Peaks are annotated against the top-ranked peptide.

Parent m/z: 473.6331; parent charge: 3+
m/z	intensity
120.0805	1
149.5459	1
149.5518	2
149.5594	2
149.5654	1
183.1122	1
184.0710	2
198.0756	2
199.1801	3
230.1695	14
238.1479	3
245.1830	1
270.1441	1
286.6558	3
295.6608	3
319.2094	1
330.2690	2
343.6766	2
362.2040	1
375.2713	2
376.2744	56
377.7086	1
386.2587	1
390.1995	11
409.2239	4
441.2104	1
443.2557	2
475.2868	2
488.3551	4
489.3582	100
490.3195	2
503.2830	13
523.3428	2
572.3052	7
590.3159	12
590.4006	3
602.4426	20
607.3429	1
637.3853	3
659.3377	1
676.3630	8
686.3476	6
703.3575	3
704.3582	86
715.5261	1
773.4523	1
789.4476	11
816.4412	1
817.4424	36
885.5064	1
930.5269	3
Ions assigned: 230.1695 [tag ion], 245.1830 [y2 2+], 362.2040 [a1], 376.2744 [y1], 390.1995 [b1], 475.2868 [a2], 489.3582 [y2], 503.2830 [b2], 572.3052 [b3-H2O], 590.3159 [b3], 602.4426 [y3], 676.3630 [a4], 686.3476 [b4-H2O], 704.3582 [b4], 715.5261 [y4], 789.4476 [a5], 817.4424 [b5], 930.5269 [b6]
Best match: (+229.16)-C(+57.02)LSNLIIK(+229.16) [high, 90%]
Modified residues: a TMT 6/10/11-plex tag on the N-terminus, carbamidomethylation on C1 and a TMT 6/10/11-plex tag on K8; Formula: C58[13C]8H117N13[15N]2O16S; Monoisotopic mass: 1417.8733 Da; Precursor mass error: +3.0 ppm; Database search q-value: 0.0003; From protein: MICOS complex subunit MIC10 (CTHT_0022940, G0S4I4); Location: 28-35; Species: Chaetomium thermophilum; Neutral mass: 1417.877 Da; Stretches of unproven order: none

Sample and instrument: Biological source: Thermochaetoides thermophila. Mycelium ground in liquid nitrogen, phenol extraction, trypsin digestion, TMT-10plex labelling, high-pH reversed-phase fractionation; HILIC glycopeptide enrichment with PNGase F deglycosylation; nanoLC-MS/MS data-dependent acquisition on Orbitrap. Protease used: trypsin. Acquisition: HCD on Q Exactive Plus.